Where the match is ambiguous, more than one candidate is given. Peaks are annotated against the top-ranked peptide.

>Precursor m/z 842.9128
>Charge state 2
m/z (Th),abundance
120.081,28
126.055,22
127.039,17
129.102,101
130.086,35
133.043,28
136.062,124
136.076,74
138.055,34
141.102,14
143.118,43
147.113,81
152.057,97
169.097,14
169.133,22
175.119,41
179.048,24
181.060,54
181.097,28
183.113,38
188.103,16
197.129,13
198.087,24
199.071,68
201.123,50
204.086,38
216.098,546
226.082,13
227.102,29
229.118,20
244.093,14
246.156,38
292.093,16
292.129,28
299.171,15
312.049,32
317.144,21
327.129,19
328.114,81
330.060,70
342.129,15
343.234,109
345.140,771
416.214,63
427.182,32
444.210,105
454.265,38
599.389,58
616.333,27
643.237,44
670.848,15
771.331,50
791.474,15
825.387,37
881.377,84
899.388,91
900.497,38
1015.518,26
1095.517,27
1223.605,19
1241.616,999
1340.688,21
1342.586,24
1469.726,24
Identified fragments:
ion	m/z
y1	147.113
y3	343.234
y5	599.389
y7	900.497
y8	1015.518
y10	1241.616
y11	1340.688
y11++	670.848
y12	1469.726
b2	216.098
b3	345.140
b4	444.210
b11	1342.586
y1-H2O	129.102
y1-NH3	130.086
y4-NH3	454.265
y10-H2O	1223.605
b2-H2O	198.087
b2-NH3	199.071
b3-H2O	327.129
b3-NH3	328.114
b4-NH3	427.182
a2	188.103
a3	317.144
a4	416.214
int. VP-CO	169.133
int. VP	197.129
int. EV-CO	201.123
int. PE	227.102
int. EV	229.118
int. PED	342.129
int. PEDWD	643.237
int. PEDWDK	771.331
Suggested sequence: SQEVPEDWDKQPVK
Estimated confidence: 99%
Calculated mass: 1683.8104 Da; Bonds covered: 8 of 13; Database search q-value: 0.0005; Source protein: Protein disulfide-isomerase (P4hb, P09103); Protein's organism: Mus musculus; Order taken from the database: S1-Q2, P5-E6, W8-D9, K10-Q11, P12-V13

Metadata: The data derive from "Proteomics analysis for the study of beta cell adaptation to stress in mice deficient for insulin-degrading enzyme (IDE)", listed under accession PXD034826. The sample was obtained from Mus musculus. Conditions of this sample: strain: NOD; material: pancreatic islets. Proteolysis was carried out with trypsin. The peptides were measured on timsTOF. The peak lists were processed by MaxQuant, which moves fragments of known charge to their 1+ m/z.